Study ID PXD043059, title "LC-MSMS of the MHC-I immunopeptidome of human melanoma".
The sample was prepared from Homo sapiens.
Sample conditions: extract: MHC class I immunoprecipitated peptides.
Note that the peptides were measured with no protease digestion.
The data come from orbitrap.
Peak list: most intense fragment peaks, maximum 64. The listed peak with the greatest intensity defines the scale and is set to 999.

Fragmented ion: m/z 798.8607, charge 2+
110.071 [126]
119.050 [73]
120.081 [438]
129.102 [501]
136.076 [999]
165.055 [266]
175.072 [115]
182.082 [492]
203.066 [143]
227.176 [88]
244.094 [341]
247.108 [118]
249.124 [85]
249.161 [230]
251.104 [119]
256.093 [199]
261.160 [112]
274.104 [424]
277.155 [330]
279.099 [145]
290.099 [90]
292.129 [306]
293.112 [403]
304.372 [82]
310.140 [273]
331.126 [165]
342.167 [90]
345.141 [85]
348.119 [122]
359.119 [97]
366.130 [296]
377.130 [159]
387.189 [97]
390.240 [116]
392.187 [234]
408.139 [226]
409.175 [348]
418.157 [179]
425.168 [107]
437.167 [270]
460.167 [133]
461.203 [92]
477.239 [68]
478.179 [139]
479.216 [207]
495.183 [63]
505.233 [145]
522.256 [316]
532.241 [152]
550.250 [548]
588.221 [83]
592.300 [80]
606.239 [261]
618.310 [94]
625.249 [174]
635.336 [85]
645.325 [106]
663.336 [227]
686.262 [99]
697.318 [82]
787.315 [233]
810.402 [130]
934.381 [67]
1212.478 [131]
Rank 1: ASDYLLFTSSSDQY, very high, 99%
Modifications: none; Elemental formula: C71H101N15O27; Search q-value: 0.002; Stretches of unproven order: A1-D3
Ion assignments:
- y1, 182.082
- y2, 310.140
- y3, 425.168
- y6, 686.262
- y7, 787.315
- y8, 934.381
- b3, 274.104
- b4, 437.167
- b5, 550.250
- b6, 663.336
- b7, 810.402
- y2-H2O, 292.129
- y2-NH3, 293.112
- y3-NH3, 408.139
- b3-H2O, 256.093
- b5-H2O, 532.241
- b6-H2O, 645.325
- a4, 409.175
- a5, 522.256
- internal SS, 175.072
- internal SD, 203.066
- internal LL, 227.176
- internal DQ, 244.094
- internal FT, 249.124
- internal YL-CO, 249.161
- internal DY-CO, 251.104
- internal LF, 261.160
- internal YL, 277.155
- internal DY, 279.099
- internal SSD, 290.099
- internal SDQ, 331.126
- internal SDY-H2O, 348.119
- internal SDY, 366.130
- internal SSSD, 377.130
- internal YLL, 390.240
- internal SSDQ, 418.157
- internal SDYL, 479.216
- immonium F, 120.081
- immonium Y, 136.076